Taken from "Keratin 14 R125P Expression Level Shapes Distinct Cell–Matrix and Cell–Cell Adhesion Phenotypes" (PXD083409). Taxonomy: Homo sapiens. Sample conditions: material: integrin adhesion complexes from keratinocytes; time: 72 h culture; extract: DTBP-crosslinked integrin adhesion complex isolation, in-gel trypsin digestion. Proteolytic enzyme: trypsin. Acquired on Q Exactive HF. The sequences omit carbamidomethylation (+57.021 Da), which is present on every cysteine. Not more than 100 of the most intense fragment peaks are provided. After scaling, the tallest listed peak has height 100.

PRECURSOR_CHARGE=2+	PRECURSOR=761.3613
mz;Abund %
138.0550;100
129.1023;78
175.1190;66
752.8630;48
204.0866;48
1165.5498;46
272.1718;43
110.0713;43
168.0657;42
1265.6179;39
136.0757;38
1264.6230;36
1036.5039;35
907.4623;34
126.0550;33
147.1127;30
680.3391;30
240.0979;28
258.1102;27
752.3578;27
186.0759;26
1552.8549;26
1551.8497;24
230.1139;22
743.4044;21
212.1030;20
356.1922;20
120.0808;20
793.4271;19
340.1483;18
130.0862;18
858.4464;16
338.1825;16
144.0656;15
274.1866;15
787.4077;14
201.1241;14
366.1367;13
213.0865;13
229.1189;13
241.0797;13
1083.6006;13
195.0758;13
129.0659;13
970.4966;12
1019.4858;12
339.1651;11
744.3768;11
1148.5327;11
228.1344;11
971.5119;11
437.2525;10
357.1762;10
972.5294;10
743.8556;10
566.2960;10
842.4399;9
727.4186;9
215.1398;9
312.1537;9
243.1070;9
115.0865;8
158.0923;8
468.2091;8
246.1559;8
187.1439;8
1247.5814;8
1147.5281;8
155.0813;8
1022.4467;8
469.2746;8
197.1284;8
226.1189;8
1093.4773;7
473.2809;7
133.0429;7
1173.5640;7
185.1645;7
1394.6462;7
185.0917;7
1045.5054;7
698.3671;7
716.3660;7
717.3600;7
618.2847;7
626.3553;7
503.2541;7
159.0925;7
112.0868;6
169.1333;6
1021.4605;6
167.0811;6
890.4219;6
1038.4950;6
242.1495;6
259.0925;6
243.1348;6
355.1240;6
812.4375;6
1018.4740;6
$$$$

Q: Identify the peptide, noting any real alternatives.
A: QEVEENLNEVYR
Chance of being right: 0.99

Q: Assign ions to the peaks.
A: imm R-NH3 (112.0868); imm Y (136.0757); y1-NH3+ (158.0923); y1+ (175.1190); a2+ (230.1139); b2-H2O+ (240.0979); b2-NH3+ (241.0797); b2+ (258.1102); y2+ (338.1825); b3-H2O+ (339.1651); b3-NH3+ (340.1483); b3+ (357.1762); y3+ (437.2525); b4-H2O+ (468.2091); y4+ (566.2960); y5+ (680.3391); parent-H2O++ (752.3578); parent-NH3++ (752.8630); y6+ (793.4271); y7+ (907.4623); y8-NH3+ (1019.4858); y8+ (1036.5039); y9-H2O+ (1147.5281); y9-NH3+ (1148.5327); y9+ (1165.5498); y10-NH3+ (1247.5814); y10+ (1264.6230); y10+ M+1 (1265.6179)

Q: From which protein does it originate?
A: Integrin beta-4 (ITGB4, P16144), residues 845 to 856.

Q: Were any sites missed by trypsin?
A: The peptide contains none.

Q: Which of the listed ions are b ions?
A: b2 and b3.

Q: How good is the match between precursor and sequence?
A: Error -1.7 ppm vs. calculated m/z 761.3626.